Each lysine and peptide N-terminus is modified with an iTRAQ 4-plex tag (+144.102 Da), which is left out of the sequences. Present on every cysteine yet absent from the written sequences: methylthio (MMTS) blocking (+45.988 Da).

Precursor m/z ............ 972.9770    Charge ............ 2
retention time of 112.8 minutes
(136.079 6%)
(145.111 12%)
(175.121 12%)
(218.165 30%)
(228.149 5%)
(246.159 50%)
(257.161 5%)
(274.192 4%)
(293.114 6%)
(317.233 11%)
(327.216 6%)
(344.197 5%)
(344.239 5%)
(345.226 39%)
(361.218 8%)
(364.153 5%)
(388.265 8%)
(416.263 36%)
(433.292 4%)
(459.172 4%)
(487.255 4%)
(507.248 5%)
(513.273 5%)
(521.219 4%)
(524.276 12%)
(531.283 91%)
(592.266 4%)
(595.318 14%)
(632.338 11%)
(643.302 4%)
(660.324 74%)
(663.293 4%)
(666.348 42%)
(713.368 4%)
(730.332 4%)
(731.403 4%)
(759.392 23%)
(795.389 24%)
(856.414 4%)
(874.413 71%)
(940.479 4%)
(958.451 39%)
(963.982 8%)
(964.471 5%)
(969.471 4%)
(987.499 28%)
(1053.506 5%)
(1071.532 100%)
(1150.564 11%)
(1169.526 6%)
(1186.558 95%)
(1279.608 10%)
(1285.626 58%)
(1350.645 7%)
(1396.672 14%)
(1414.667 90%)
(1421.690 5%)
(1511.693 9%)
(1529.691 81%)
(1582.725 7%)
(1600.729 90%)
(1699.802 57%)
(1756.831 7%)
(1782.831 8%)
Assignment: TVADEVDLYEAAYSVR (prob. 99%)
Precursor error: -10.5 ppm
Backbone bonds with an ion: 13 of 15
Protein match: CbbQ/NirQ/NorQ/GpvN family protein (p30, Q9X9L2)
Observed mass: 1943.939 Da
Fragment ions: y3 361.218 | y4 524.276 | y5 595.318 | y6 666.348 | y7 795.389 | y8 958.451 | y9 1071.532 | y10 1186.558 | y11 1285.626 | y12 1414.667 | y13 1529.691 | y14 1600.729 | y15 1699.802 | b2 345.226 | b3 416.263 | b4 531.283 | b5 660.324 | b6 759.392 | b7 874.413 | b8 987.499 | b9 1150.564 | b10 1279.608 | b11 1350.645 | b12 1421.690 | y2-NH3 257.161 | y4-NH3 507.248 | y10-NH3 1169.526 | y12-H2O 1396.672 | y13-H2O 1511.693 | y14-H2O 1582.725 | b2-H2O 327.216 | b4-H2O 513.273 | b7-H2O 856.414 | a3 388.265 | precursor-H2O^2 963.982 | precursor-NH3^2 964.471 | DLYE internal 521.219

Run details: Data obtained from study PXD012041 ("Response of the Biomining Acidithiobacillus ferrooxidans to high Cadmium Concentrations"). Origin (species): Acidithiobacillus ferrooxidans ATCC 53993. Enzyme used for proteolysis: trypsin. Measured on TripleTOF 5600.